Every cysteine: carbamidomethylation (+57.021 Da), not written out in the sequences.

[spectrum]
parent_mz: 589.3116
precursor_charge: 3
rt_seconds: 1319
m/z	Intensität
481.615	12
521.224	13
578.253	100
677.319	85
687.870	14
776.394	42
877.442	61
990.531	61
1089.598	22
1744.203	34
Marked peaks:
521.224  y5
578.253  y6
677.319  y7
776.394  y8
877.442  b8
990.531  b9
1089.598  b10
Peptide: LTGAQKDYIVVGSDSGR (strong, 90%)
Elemental formula: C75H124N22O27 | Theoretical neutral mass: 1764.9006 Da | Cleavages seen: 5 of 16 | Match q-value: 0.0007 | Order not shown by the fragments: L1-Y8, S13-R17

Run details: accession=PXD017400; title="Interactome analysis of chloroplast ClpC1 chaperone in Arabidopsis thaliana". The sample was prepared from Arabidopsis thaliana. The sample: material: rosette leaf, StrepTactin affinity eluate. The digest was prepared with trypsin. Note that the instrument was Q Exactive.